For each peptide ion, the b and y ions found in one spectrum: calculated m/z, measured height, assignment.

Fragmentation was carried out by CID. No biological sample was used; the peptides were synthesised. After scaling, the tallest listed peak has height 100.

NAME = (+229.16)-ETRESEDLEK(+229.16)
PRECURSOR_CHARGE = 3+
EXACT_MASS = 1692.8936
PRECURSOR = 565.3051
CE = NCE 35
#Mass Abund assignment
308.684 3 b3++
359.213 6 b1+
373.206 2 b4++
376.276 14 y1+
416.722 3 b5++
460.260 2 b2+
475.256 1 y6++
481.243 10 b6++
505.318 13 y2+
538.757 100 b7++
595.299 3 b8++
617.827 3 y8++
618.402 46 y3+
659.820 7 b9++
668.351 23 y9++
733.429 11 y4+
949.504 1 y6+
961.479 1 b6+
1076.506 2 b7+
1318.632 1 b9+
//

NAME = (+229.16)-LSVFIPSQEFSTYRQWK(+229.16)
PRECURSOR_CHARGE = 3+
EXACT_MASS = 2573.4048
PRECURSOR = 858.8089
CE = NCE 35
#Mass Abund assignment
343.254 12 b1+
376.276 14 y1+
430.286 12 b2+
505.293 3 y5++
529.355 18 b3+
555.817 1 y6++
562.355 9 y2+
599.333 4 y7++
672.867 47 y8++
676.423 36 b4+
690.414 7 y3+
737.388 4 y9++
789.507 52 b5+
801.417 3 y10++
844.933 4 y11++
846.515 7 y4+
886.560 2 b6+
893.460 100 y12++
943.006 5 b14++
950.002 22 y13++
973.592 2 b7+
1007.036 5 b15++
1009.578 2 y5+
1023.536 52 y14++
1073.070 20 y15++
1100.075 5 b16++
1110.626 2 y6+
1116.586 61 y16++
1197.658 4 y7+
1230.693 7 b9+
1344.726 2 y8+
1377.762 1 b10+
1785.912 7 y12+
//

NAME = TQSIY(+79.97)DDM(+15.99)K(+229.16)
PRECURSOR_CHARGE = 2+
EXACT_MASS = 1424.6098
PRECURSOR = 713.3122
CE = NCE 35
#Mass Abund assignment
230.114 20 b2+
317.146 8 b3+
376.276 23 y1+
377.186 8 y4++
430.230 4 b4+
498.701 9 y5++
523.311 20 y2+
555.243 10 y6++
598.759 100 y7++
638.338 17 y3+
662.788 8 y8++
673.259 39 b5+
753.365 28 y4+
788.286 6 b6+
903.313 8 b7+
996.395 71 y5+
1050.349 5 b8+
1109.479 17 y6+
1196.511 61 y7+
//

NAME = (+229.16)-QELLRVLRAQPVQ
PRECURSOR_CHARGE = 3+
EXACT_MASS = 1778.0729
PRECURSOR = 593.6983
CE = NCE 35
#Mass Abund assignment
343.198 8 y3+
358.229 11 b1+
435.274 41 b5++
471.256 5 y4+
484.808 8 b6++
487.271 57 b2+
541.350 14 b7++
600.355 14 b3+
619.401 14 b8++
646.912 100 y11++
654.919 38 b9++
698.394 8 y6+
711.433 41 y12++
713.440 11 b4+
718.949 11 b10++
767.475 3 b11++
811.478 76 y7+
817.009 35 b12++
910.547 19 y8+
//

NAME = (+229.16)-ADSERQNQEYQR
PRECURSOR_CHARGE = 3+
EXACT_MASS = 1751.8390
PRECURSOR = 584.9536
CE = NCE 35
#Mass Abund assignment
175.119 8 y1+
301.207 4 b1+
394.709 12 b5++
416.234 59 b2+
419.196 2 y6++
458.738 6 b6++
466.241 36 y3+
483.225 4 y7++
503.266 10 b3+
515.759 7 b7++
561.276 40 y8++
595.283 10 y4+
625.797 3 y9++
632.309 16 b4+
644.310 53 b9++
669.313 100 y10++
723.342 7 y5+
725.842 28 b10++
726.827 6 y11++
788.410 1 b5+
789.871 32 b11++
837.385 10 y6+
965.444 5 y7+
//

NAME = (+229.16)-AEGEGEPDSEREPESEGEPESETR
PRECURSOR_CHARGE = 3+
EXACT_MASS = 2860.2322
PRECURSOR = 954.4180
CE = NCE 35
#Mass Abund assignment
276.167 4 y2+
301.207 4 b1+
430.250 10 b2+
487.271 3 b3+
492.241 13 y4+
616.314 15 b4+
673.335 7 b5+
693.820 14 b11++
718.337 44 y6+
758.342 15 b12++
802.378 57 b6+
816.361 29 y14++
847.379 2 y7+
871.389 32 b14++
880.882 4 y15++
899.431 1 b7+
904.401 24 y8+
914.905 2 b15++
924.398 100 y16++
979.427 26 b16++
1007.937 6 b17++
1014.458 71 b8+
1030.438 81 y18++
1033.443 3 y9+
1072.459 70 b18++
1101.490 2 b9+
1120.475 23 y10+
1123.470 27 y20++
1185.506 28 b20++
1187.991 1 y21++
1216.502 27 y22++
1229.022 5 b21++
1230.532 12 b10+
1249.518 1 y11+
1281.023 11 y23++
1293.544 24 b22++
1344.068 11 b23++
1346.571 29 y12+
1475.613 6 y13+
1515.676 2 b12+
1847.789 2 y16+
//

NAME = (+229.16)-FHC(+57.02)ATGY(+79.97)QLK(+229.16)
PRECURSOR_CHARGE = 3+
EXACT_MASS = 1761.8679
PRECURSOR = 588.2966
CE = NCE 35
#Mass Abund assignment
257.652 4 b2++
309.213 3 y3++
337.668 16 b3++
373.186 21 b4++
376.276 100 y1+
377.239 24 b1+
423.710 18 b5++
430.728 6 y4++
452.221 22 b6++
459.238 11 y5++
489.360 66 y2+
509.762 24 y6++
514.298 32 b2+
545.281 6 y7++
573.736 55 b7++
617.418 49 y3+
625.296 9 y8++
637.765 61 b8++
674.328 13 b3+
693.826 3 y9++
694.307 42 b9++
745.365 30 b4+
846.413 14 b5+
860.448 16 y4+
903.434 5 b6+
917.469 26 y5+
1018.517 16 y6+
1146.464 3 b7+
//

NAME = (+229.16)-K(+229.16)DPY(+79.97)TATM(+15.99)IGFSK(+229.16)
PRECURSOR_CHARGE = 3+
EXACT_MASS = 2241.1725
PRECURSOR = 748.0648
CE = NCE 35
#Mass Abund assignment
294.218 3 b1++
351.731 100 b2++
376.276 27 y1+
390.744 1 y5++
463.308 18 y2+
464.262 5 y6++
514.786 2 y7++
521.772 6 b4++
550.305 2 y8++
572.296 5 b5++
587.428 5 b1+
607.815 5 b6++
610.376 18 y3+
658.339 7 b7++
667.398 48 y4+
702.455 36 b2+
722.343 20 y10++
731.856 36 b8++
770.870 17 y11++
780.482 19 y5+
788.398 28 b9++
799.508 2 b3+
816.909 16 b10++
890.443 11 b11++
927.517 7 y6+
933.959 11 b12++
1028.565 6 y7+
1042.537 11 b4+
1099.602 3 y8+
1214.622 1 b6+
1443.679 2 y10+
1540.732 20 y11+
//

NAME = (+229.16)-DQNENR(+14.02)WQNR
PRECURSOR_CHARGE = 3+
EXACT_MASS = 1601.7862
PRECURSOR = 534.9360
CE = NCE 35
#Mass Abund assignment
175.119 6 y1+
289.162 2 y2+
302.154 2 y4++
345.197 26 b1+
387.212 3 y5++
417.220 9 y3+
444.233 100 y6++
473.256 8 b2+
500.754 15 b6++
508.755 4 y7++
565.776 3 y8++
587.299 15 b3+
593.794 10 b7++
603.300 23 y4+
629.805 44 y9++
657.823 26 b8++
714.845 53 b9++
716.341 76 b4+
830.384 6 b5+
//

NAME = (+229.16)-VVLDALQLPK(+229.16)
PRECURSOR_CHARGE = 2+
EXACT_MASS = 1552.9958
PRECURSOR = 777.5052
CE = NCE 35
#Mass Abund assignment
329.239 12 b1+
376.276 14 y1+
428.307 17 b2+
473.328 100 y2+
541.391 13 b3+
586.413 20 y3+
656.418 64 b4+
714.471 16 y4+
727.455 24 b5+
827.555 13 y5+
840.539 28 b6+
898.592 47 y6+
968.598 49 b7+
1013.619 15 y7+
1081.682 64 b8+
1126.703 15 y8+
1178.735 1 b9+
1225.772 16 y9+
//

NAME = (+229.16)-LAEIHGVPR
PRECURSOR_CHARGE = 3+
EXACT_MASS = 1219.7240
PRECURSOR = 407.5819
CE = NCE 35
#Mass Abund assignment
175.119 2 y1+
272.172 6 y2+
283.164 72 y5++
339.706 88 y6++
343.254 2 b1+
371.240 6 y3+
397.242 23 b5++
414.291 3 b2+
425.753 12 b6++
428.262 100 y4+
439.746 1 y8++
475.287 6 b7++
543.334 80 b3+
565.320 13 y5+
656.418 47 b4+
//

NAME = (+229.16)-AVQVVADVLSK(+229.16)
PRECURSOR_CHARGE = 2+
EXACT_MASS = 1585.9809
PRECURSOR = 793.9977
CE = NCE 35
#Mass Abund assignment
301.207 32 b1+
376.276 22 y1+
400.276 38 b2+
463.308 43 y2+
528.334 67 b3+
576.392 40 y3+
594.363 1 y9++
627.403 74 b4+
643.898 3 y10++
675.460 93 y4+
726.471 76 b5+
797.508 4 b6+
861.524 71 y6+
912.535 100 b7+
960.593 79 y7+
1011.604 38 b8+
1059.661 37 y8+
1124.688 30 b9+
1187.720 34 y9+
1211.720 11 b10+
1286.788 28 y10+
//

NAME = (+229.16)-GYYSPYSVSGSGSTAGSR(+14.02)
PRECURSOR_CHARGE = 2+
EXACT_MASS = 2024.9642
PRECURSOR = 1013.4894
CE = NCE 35
#Mass Abund assignment
287.192 2 b1+
333.188 2 y3+
404.225 2 y4+
450.255 28 b2+
505.273 2 y5+
592.305 2 y6+
613.318 37 b3+
649.326 3 y7+
663.818 1 y14++
700.350 59 b4+
736.358 5 y8+
793.380 16 y9+
797.403 4 b5+
880.412 39 y10+
960.466 22 b6+
979.480 19 y11+
1047.499 24 b7+
1066.512 24 y12+
1146.567 21 b8+
1229.576 7 y13+
1233.599 17 b9+
1290.620 5 b10+
1326.628 100 y14+
1377.652 10 b11+
1413.661 45 y15+
1434.674 5 b12+
1521.706 4 b13+
1576.724 20 y16+
1622.754 2 b14+
1693.791 4 b15+
1739.787 5 y17+
1750.812 2 b16+
1837.844 6 b17+
//

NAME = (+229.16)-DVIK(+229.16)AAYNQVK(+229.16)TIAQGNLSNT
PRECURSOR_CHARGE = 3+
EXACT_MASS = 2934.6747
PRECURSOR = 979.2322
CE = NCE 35
#Mass Abund assignment
345.197 4 b1+
434.225 1 y4+
444.266 3 b2+
457.807 4 b4++
493.326 4 b5++
528.845 8 b6++
557.350 2 b3+
605.289 2 y6+
610.376 7 b7++
667.398 12 b8++
688.391 1 y11++
731.427 25 b9++
733.348 5 y7+
780.961 14 b10++
801.954 2 y13++
804.385 11 y8+
914.608 4 b4+
917.469 3 y9+
940.507 100 y15++
959.590 53 b11++
985.645 2 b5+
1010.114 33 b12++
1011.544 5 y17++
1018.516 1 y10+
1056.682 5 b6+
1066.656 61 b13++
1102.175 65 b14++
1166.204 29 b15++
1190.173 2 y18++
1194.714 11 b16++
1219.745 3 b7+
1246.715 2 y19++
1251.736 24 b17++
1296.250 6 y20++
1308.278 20 b18++
1333.788 2 b8+
1351.794 9 b19++
1375.774 6 y11+
1461.847 1 b9+
1474.843 2 y12+
1560.915 3 b10+
1716.944 1 y14+
//